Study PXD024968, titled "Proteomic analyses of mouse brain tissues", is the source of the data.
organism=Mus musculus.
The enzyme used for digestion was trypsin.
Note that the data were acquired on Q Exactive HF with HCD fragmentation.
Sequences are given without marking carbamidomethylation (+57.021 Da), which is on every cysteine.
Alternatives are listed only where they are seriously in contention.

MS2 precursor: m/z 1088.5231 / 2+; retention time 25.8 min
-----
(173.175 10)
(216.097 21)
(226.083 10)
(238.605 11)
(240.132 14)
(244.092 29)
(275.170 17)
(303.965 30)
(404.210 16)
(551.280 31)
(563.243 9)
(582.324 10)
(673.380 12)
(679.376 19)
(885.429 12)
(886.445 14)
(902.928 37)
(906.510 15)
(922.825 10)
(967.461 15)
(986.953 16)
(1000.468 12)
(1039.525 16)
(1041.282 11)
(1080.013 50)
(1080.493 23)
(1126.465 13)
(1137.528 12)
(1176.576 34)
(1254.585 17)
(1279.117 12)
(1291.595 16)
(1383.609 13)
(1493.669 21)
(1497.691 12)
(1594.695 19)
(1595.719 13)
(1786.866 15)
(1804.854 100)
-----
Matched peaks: [(275.17, "y(3) +AGK"), (404.21, "y(4) +E"), (551.28, "y(5) +F"), (679.38, "y(6) +K"), (1039.53, "y(9) +CSL"), (1176.58, "y(10) +H"), (1291.60, "y(11) +D"), (1493.67, "y(13) +SD"), (1594.70, "y(14) +T"), (1804.85, "y(16) +PL"), (902.93, "y(16)++"), (244.09, "b(2) +NE"), (582.32, "b(5) +KPL"), (885.43, "b(8) +TSD"), (1000.47, "b(9) +D"), (1137.53, "b(10) +H"), (986.95, "b(17)++"), (1786.87, "y(16)-H2O"), (226.08, "b(2)-H2O"), (216.10, "a(2)"), (1080.01, "prec-NH3++")]
Putative IDs:
1) NEKPLTSDDHCSLKFEAGK (0.99)
Modifications: only the fixed ones | Elemental formula: C92H146N26O33S | Precursor mass error: +2.3 ppm | Share of listed intensity explained: 67% | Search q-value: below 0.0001 | Protein: Myomesin-1 (Myom1, Q62234) | Residues: 1591-1609 | Organism: Mus musculus | Residues whose order the peaks leave open: N1-E2, P4-L5, S7-D8, C11-L13, G18-K19